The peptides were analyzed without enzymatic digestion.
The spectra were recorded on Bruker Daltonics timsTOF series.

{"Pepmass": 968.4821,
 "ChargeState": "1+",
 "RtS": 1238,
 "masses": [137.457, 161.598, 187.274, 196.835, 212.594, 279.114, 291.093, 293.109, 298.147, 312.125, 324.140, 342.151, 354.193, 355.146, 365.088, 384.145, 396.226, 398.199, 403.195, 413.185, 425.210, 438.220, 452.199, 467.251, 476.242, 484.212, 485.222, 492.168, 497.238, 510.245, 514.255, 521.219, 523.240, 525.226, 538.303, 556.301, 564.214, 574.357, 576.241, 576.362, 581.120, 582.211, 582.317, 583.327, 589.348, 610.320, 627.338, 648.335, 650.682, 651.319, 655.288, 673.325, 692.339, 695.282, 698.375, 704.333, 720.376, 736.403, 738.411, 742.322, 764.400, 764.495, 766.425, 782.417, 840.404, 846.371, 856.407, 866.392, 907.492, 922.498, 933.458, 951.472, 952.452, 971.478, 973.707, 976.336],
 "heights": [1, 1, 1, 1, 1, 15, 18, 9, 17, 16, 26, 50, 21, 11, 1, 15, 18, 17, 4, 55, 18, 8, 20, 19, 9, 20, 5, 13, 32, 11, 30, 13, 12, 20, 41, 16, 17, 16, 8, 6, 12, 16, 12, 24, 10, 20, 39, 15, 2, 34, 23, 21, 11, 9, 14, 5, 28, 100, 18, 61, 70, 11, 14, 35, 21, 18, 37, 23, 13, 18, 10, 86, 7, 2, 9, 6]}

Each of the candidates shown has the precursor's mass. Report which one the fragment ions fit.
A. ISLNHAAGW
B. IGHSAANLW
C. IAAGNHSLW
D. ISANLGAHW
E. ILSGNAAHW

The answer is E.

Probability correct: 0.99
Peak annotations: 342.151 y2 | 413.185 y3 | 484.212 y4 | 655.288 y6 | 742.322 y7 | 556.301 b6 | 627.338 b7 | 764.400 b8 | 324.140 y2-H2O | 467.251 b5-H2O | 538.303 b6-H2O | 610.320 b7-NH3 | 736.403 a8 | 951.472 parent-NH3 | 485.222 y4 13C